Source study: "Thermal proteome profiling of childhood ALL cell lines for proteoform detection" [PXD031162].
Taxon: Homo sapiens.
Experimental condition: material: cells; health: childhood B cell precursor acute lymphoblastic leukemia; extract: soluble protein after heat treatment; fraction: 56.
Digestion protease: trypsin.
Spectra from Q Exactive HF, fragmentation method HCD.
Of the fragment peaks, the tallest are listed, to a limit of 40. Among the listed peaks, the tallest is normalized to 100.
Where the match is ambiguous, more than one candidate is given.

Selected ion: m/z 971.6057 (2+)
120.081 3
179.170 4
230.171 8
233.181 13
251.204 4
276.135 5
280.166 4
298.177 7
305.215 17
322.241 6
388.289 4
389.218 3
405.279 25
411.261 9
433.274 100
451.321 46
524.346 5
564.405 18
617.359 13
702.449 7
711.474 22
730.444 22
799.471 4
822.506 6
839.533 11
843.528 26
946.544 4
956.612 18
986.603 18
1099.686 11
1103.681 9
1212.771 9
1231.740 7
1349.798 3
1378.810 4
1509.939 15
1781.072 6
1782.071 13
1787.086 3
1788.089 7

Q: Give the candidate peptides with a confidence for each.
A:
1) (tmtpro)-QPSILLFQFIK(tmtpro), 0.99

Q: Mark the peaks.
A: Imm-F = 120.08 | FQ internal = 276.14 | PSI-H2O internal = 280.17 | PSI internal = 298.18 | tag ion = 305.22 | LFQ internal = 389.22 | a1 = 405.28 | PSIL internal = 411.26 | b1 = 433.27 | y1 = 451.32 | PSILL internal = 524.35 | y2 = 564.41 | b3 = 617.36 | a4 = 702.45 | y3 = 711.47 | b4 = 730.44 | y4-NH3 = 822.51 | y4 = 839.53 | b5 = 843.53 | b6 = 956.61 | y5 = 986.60 | y6 = 1099.69 | b7 = 1103.68 | y7 = 1212.77 | b8 = 1231.74 | b9 = 1378.81 | y10 = 1509.94

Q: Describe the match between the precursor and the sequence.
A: That is an error of +1.0 ppm, since the calculated m/z is 971.6047.

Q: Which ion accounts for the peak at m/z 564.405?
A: Identity of m/z 564.405: y2 - the last 2 residues (IK), charge 1+.